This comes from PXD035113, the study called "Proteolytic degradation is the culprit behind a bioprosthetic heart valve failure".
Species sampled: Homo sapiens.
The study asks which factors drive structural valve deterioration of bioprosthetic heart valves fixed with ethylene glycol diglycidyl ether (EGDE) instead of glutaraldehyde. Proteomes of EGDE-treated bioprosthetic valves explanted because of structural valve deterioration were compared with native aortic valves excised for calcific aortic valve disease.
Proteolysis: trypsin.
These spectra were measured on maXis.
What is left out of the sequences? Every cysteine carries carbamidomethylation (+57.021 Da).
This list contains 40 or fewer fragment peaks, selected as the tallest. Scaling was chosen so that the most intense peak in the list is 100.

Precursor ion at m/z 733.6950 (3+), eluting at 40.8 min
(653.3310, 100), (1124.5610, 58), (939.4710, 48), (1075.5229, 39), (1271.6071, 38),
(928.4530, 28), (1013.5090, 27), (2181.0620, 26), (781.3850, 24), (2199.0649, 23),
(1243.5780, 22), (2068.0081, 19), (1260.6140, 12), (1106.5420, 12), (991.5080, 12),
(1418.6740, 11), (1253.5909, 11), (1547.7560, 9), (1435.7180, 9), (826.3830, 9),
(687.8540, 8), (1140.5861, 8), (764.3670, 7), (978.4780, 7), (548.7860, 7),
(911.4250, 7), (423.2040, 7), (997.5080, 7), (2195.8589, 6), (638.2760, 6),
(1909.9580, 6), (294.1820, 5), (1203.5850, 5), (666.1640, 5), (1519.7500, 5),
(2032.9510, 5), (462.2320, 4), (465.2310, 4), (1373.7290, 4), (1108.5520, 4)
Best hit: MSAQTHGLLGQFFQPFDFK (0.99)
Monoisotopic mass: 2198.0619 Da
Share of listed intensity explained: 77%
Source protein: Inter-alpha-trypsin inhibitor heavy chain H3 (ITIH3, Q06033)
Organism: Homo sapiens
Measured neutral mass: 2198.063 Da
Residues whose order the peaks leave open: S2-A3, Q4-L8, P15-D17, F18-K19
Matched peaks: 294.1820 (y(2)) | 423.2040 (int QFF) | 638.2760 (b(6)-H2O) | 653.3310 (y(5)) | 764.3670 (y(6)-NH3) | 781.3850 (y(6)) | 826.3830 (b(8)) | 911.4250 (y(7)-NH3) | 928.4530 (y(7)) | 939.4710 (b(9)) | 978.4780 (b(10)-H2O) | 1075.5229 (y(8)) | 1106.5420 (b(11)-H2O) | 1124.5610 (b(11)) | 1203.5850 (y(9)) | 1243.5780 (y(10)-NH3) | 1253.5909 (b(12)-H2O) | 1260.6140 (y(10)) | 1271.6071 (b(12)) | 1418.6740 (b(13)) | 1909.9580 (y(16)) | 2068.0081 (y(18)) | 2199.0649 (prec)